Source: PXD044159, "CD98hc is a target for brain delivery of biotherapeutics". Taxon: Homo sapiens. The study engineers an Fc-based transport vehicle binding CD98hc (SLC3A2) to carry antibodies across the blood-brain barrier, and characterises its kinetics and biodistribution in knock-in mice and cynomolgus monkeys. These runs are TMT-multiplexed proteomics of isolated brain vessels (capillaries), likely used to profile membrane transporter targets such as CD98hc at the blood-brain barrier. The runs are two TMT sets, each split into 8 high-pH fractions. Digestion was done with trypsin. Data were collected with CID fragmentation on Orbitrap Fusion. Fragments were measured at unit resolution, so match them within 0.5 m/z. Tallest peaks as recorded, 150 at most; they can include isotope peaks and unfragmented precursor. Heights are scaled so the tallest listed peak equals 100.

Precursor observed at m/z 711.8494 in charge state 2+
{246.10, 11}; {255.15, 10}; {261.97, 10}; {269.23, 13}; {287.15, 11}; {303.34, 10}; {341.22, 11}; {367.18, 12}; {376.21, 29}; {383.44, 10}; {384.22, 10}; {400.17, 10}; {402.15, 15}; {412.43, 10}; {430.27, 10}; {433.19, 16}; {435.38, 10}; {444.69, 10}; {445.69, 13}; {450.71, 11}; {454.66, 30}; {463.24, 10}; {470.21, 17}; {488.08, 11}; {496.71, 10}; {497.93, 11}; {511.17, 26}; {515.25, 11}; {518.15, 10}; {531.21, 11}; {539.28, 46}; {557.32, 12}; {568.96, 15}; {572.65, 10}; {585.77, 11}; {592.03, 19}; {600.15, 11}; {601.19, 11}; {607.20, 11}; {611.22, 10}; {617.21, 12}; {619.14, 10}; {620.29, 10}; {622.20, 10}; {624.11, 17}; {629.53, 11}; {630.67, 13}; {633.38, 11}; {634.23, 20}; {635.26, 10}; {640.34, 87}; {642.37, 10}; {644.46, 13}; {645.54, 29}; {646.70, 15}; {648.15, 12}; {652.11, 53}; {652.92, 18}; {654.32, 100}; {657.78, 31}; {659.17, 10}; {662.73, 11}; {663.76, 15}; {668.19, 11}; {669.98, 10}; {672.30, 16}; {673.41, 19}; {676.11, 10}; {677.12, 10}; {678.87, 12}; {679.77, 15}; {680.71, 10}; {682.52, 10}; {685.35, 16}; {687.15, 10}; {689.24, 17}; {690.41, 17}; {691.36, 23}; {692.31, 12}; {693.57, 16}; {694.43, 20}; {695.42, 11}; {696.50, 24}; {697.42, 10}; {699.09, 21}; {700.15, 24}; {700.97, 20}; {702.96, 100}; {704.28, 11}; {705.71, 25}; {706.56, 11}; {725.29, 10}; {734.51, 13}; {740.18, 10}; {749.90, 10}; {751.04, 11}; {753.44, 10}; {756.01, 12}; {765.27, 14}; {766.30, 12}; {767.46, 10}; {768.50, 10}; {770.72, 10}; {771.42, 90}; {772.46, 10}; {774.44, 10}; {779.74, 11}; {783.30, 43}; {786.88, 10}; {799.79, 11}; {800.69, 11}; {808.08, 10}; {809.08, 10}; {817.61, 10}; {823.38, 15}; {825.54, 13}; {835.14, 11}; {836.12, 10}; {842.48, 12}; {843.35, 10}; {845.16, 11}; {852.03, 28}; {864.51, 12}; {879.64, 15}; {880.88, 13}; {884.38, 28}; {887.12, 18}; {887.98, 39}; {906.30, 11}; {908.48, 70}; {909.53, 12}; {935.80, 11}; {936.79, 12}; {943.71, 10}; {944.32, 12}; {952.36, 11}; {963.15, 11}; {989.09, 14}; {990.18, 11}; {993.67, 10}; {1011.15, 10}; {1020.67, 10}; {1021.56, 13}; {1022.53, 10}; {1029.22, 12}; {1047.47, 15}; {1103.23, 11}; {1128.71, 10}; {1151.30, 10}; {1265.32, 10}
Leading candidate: DGNDLHMTYK(tmt) (0.99)
PTMs: a TMT 6/10/11-plex tag on K10; Elemental formula: C58[13C]4H96N15[15N]O20S; Precursor error: +2.1 ppm; Bond coverage: 8 of 9; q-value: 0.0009
Marked peaks: 654.32 -> y9++, 702.96 -> precursor-H2O++, 771.42 -> y4+, 640.34 -> y3+, 908.48 -> y5+, 652.11 -> b6+, 539.28 -> y2+, 783.30 -> b7+, 454.66 -> y5++, 376.21 -> y1+, 884.38 -> b8+, 634.23 -> b6-H2O+, 652.92 -> b6+ iso1, 1047.47 -> b9+, 402.15 -> b4+, 765.27 -> b7-H2O+, 1021.56 -> y6+, 909.53 -> y5+ iso1, 287.15 -> b3+, 515.25 -> b5+, 753.44 -> y4-H2O+, 1022.53 -> y6+ iso1, 772.46 -> y4+ iso1